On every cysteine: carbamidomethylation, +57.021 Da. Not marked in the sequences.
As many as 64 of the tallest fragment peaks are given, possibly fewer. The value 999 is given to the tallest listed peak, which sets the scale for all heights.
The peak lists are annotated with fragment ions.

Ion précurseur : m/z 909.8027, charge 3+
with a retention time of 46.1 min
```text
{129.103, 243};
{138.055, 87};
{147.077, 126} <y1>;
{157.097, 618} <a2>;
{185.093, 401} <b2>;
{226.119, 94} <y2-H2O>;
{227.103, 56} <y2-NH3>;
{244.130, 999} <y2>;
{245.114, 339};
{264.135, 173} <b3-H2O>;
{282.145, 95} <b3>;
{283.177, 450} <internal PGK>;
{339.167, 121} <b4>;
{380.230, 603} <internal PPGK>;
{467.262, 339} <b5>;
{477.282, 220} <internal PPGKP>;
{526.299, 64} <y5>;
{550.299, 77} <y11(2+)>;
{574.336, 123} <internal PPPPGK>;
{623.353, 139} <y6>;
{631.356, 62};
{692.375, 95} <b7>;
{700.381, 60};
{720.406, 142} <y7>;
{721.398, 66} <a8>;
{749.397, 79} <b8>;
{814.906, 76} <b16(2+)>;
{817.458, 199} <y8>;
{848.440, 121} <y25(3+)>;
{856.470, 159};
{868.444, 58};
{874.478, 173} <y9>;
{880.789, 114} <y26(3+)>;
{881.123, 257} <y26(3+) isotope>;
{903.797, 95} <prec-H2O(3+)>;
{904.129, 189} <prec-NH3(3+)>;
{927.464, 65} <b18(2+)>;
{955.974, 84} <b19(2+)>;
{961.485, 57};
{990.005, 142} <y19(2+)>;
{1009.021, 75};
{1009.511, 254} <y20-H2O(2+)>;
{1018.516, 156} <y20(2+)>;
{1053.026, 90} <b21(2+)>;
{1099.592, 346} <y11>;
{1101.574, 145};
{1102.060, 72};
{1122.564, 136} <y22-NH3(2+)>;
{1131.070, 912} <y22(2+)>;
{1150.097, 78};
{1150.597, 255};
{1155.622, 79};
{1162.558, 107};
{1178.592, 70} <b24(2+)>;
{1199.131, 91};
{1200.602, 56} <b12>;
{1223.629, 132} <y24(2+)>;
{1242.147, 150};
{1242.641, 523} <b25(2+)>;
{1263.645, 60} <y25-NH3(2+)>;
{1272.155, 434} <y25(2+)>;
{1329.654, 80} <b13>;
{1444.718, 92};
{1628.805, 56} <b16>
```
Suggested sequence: SPPGKPQGPPQQ[+0.9840]EGNKPQGPPPPGKPQ, probability 0.50 or SPPGKPQGPPQ[+0.9840]QEGNKPQGPPPPGKPQ, probability 0.50
Protein's organism: Homo sapiens

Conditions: The sample is from Homo sapiens. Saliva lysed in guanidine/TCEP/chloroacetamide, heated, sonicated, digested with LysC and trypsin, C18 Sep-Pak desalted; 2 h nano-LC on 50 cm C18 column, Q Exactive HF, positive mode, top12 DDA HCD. Tandem mass spectra were obtained by HCD.